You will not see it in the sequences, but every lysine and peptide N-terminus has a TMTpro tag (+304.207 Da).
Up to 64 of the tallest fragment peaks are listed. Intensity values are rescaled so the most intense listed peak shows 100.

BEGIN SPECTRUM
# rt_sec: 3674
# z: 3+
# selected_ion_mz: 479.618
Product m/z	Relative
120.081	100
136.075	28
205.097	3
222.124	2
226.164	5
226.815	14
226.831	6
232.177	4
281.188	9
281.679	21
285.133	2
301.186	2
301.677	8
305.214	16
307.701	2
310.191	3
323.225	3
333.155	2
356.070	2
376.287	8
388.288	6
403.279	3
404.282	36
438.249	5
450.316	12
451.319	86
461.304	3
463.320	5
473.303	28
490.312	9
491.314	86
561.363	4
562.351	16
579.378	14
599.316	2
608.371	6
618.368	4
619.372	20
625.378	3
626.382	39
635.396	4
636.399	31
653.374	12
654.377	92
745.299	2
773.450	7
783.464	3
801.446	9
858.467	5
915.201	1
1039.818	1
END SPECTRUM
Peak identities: 451.319: y1, 226.164: y1++, 579.378: y2, 636.399: y3, 783.464: y4, 404.282: b1, 491.314: b2, 654.377: b3, 801.446: b4, 858.467: b5, 562.351: y2-NH3, 281.679: y2-NH3++, 619.372: y3-NH3, 310.191: y3-NH3++, 473.303: b2-H2O, 376.287: a1, 463.320: a2, 626.382: a3, 773.450: a4, 205.097: FG internal, 333.155: FGQ internal, 120.081: imm(F), 136.075: imm(Y), 305.214: cleaved tag
Peptide candidates:
1. VSYFGQK	0.99
Modifications: only the fixed ones; Chemical formula: C55[13C]14H107N11[15N]4O17; Monoisotopic mass: 1435.8320 Da; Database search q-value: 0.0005; Precursor neutral mass: 1435.832 Da

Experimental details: Digest: trypsin. The mass spectrometer used for acquisition was Orbitrap Fusion Lumos.